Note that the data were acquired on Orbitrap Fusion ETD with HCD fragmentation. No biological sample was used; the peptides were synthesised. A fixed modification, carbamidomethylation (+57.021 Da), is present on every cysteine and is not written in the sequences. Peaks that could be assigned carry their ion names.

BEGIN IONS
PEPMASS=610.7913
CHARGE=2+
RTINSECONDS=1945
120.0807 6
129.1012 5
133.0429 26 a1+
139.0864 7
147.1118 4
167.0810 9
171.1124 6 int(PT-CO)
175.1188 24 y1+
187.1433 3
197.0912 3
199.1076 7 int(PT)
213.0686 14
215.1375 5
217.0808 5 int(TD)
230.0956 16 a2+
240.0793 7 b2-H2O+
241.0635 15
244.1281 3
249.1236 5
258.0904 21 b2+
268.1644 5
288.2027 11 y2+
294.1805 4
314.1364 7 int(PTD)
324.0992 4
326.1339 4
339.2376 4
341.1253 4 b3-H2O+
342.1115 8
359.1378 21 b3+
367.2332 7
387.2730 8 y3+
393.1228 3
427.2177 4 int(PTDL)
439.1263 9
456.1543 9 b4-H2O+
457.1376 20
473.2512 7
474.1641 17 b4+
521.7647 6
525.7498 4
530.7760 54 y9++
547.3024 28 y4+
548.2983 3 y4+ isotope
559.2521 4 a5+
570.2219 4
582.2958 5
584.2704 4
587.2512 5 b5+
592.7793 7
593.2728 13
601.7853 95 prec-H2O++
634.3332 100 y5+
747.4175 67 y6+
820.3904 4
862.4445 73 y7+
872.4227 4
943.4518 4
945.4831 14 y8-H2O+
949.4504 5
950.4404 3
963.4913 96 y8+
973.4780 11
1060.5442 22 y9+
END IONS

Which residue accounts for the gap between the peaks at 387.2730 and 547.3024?
Gap of 160.0294 observed, consistent with residue mass 160.0306 for cysteine (C) with carbamidomethylation.

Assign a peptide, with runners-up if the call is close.
CPTDLSCVIR (99%)

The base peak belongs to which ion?
The peak at m/z 634.3332 is the ion y5+, which here means the last 5 residues (SCVIR), charge 1+.